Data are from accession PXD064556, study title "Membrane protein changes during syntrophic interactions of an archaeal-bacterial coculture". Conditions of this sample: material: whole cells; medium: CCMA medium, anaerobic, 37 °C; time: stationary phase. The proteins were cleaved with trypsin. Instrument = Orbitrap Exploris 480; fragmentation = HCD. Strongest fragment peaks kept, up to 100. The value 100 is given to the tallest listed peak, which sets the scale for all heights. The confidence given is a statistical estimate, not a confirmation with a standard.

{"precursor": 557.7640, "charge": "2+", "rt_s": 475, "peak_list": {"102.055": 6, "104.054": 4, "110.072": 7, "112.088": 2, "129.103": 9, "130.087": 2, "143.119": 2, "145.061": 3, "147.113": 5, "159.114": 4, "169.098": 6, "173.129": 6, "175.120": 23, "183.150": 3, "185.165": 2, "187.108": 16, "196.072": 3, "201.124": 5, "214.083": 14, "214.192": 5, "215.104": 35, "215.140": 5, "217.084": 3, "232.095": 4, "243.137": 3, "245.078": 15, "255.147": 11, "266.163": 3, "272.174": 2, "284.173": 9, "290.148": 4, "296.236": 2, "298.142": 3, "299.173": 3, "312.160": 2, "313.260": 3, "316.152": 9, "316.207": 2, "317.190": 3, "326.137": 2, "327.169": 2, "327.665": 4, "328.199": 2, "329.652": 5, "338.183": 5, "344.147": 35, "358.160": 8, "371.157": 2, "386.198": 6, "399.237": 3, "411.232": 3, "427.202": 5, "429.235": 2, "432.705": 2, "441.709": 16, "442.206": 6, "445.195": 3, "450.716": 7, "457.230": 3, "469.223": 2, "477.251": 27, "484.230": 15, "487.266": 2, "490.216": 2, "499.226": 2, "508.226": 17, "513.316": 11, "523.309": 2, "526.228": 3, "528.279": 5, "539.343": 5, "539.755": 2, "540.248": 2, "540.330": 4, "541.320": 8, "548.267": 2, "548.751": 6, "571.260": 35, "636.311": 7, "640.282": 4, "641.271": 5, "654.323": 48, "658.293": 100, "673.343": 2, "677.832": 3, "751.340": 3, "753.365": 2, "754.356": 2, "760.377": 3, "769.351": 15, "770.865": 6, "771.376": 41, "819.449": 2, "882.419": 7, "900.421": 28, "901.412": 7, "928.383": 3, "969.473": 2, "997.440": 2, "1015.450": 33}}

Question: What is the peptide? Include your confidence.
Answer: VDELSSGHDR (confident, 99%)

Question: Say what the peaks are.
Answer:
102.055: imm(E)
110.072: imm(H)
112.088: imm(R-NH3)
145.061: int(SG)
173.129: int(LS-CO)
175.120: y1
187.108: a2
201.124: int(LS)
214.083: int(SSG-H2O)
215.104: b2
215.140: int(EL-CO)
217.084: int(DE-CO)
232.095: int(SSG)
243.137: int(EL)
245.078: int(DE)
290.148: y2
316.152: a3
326.137: b3-H2O
329.652: y6 2+
344.147: b3
358.160: int(DEL)
386.198: y7 2+
427.202: y3
429.235: a4
441.709: y8-H2O 2+
442.206: y8-NH3 2+
445.195: int(DELS)
450.716: y8 2+
457.230: b4
484.230: y4
499.226: y9-H2O 2+
508.226: y9 2+
548.751: parent-H2O 2+
571.260: y5
640.282: y6-H2O
641.271: y6-NH3
658.293: y6
753.365: y7-H2O
754.356: y7-NH3
771.376: y7
882.419: y8-H2O
900.421: y8
997.440: y9-H2O
1015.450: y9